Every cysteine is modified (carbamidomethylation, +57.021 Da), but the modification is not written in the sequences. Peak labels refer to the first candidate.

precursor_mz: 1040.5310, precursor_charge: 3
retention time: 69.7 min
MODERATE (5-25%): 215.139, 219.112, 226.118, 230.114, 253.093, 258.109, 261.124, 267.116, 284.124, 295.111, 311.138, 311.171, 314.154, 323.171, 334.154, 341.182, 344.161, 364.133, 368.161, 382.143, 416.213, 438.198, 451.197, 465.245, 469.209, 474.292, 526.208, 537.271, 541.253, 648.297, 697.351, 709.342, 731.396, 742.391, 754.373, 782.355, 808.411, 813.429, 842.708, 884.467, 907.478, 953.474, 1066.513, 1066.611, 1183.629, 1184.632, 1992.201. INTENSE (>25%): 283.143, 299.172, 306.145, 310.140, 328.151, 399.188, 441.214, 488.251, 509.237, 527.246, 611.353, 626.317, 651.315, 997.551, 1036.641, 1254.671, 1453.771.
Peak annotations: 474.292: y4, 611.353: y5, 742.391: y6, 813.429: y7, 884.467: y8, 997.551: y9, 1183.629: y10, 1254.671: y11, 1453.771: y13, 306.145: b3, 469.209: b4, 451.197: b4-18, 782.355: b7-18, 441.214: a4, 226.118: internal-GAP, 299.172: internal-AQV, 310.140: internal-PTE-18, 328.151: internal-PTE, 364.133: internal-YMS-18, 368.161: internal-GFY, 382.143: internal-YMS, 399.188: internal-APTE, 465.245: internal-HDVL, 527.246: internal-PTEAQ, 626.317: internal-PTEAQV, 1184.632: y10 isotope
Call: TGFYMSLIGAPTEAQVAQAWLAAMHDVLK 0.90
Modified residues: none; Calculated mass: 3118.5620 Da; Error: +2.9 ppm; Matched intensity: 57%; Backbone bonds with an ion: 11 of 28; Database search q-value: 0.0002; Measured neutral mass: 3118.571 Da

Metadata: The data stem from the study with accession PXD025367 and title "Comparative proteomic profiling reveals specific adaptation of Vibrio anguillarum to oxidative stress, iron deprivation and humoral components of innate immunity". The sample material stems from Vibrio anguillarum. The study examines how the fish pathogen Vibrio anguillarum adapts its proteome to conditions mimicking vibriosis: growth phase, oxidative stress, iron limitation and exposure to salmon serum (complement). Cell pellets and secretomes were profiled by label-free proteomics. Digestion: trypsin. Spectra were recorded on Q Exactive using HCD fragmentation.